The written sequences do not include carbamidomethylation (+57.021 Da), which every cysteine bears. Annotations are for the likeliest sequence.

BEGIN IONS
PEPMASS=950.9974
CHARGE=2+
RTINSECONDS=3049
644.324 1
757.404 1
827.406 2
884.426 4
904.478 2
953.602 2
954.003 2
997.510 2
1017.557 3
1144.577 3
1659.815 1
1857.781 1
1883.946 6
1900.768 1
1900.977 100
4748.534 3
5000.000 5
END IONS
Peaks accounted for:
644.324 b5
757.404 b6
827.406 y6
884.426 y7
904.478 b7
997.510 y8
1017.557 b8
1144.577 y9
1659.815 y13
1900.977 prec
Rank 1: KLNCQIFLGPTYYQR
Confidence: 90%
Could also be: n/a
Error: +7.2 ppm | Intensity explained: 86% | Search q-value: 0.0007

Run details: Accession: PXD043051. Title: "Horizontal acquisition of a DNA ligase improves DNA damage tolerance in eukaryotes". Source organism: Adineta vaga. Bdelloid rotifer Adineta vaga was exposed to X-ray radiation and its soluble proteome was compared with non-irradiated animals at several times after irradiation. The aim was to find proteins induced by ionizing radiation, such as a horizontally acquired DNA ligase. Sample details: material: whole animal soluble protein extract. Protein cleavage by trypsin. These spectra were measured on timsTOF Pro.